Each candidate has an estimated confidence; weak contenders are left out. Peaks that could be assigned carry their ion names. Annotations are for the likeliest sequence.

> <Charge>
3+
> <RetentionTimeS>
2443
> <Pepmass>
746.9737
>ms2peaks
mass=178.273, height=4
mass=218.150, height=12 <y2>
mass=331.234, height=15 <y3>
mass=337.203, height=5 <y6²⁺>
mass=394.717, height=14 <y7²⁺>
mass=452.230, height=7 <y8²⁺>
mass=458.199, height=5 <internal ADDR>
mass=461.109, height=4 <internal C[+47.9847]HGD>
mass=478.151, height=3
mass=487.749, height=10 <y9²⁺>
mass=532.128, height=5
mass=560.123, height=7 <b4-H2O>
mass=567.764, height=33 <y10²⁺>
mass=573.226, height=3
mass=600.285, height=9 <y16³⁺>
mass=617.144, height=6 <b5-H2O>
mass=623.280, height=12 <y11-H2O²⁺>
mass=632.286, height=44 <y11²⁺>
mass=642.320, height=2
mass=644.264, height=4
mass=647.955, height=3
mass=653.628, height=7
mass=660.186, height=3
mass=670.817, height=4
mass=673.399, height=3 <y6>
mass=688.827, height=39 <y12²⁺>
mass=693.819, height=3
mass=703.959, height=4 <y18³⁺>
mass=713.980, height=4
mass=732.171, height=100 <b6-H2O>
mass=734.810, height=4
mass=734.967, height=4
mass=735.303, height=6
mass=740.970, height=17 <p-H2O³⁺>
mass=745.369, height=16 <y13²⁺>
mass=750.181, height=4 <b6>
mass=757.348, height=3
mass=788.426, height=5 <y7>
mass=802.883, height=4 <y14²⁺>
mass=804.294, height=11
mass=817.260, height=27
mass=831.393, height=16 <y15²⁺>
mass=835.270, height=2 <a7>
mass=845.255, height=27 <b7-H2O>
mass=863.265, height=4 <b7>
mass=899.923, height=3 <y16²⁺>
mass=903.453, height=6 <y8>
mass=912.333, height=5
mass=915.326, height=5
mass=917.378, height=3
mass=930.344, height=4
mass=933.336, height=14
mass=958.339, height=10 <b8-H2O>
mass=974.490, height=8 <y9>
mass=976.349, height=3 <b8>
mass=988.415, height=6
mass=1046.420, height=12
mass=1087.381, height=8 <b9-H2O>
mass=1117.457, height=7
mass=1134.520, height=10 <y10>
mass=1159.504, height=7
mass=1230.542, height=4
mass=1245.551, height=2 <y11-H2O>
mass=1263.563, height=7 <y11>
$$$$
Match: EC[+57.0215]C[+47.9847]HGDLLEC[+57.0215]ADDRADLAK - fairly high, 90%
Mods: carbamidomethylation on C2, trioxidation on C3 and carbamidomethylation on C10
Theoretical neutral mass: 2237.8987 Da
Precursor error: +0.2 ppm
Bond coverage: 14 of 18
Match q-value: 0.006
Stretches of unproven order: C2-C3, R14-D16, A18-K19

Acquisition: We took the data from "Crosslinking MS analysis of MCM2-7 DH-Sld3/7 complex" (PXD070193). Species sampled: Saccharomyces cerevisiae. The protease used was trypsin. Source instrument: Orbitrap Fusion Lumos.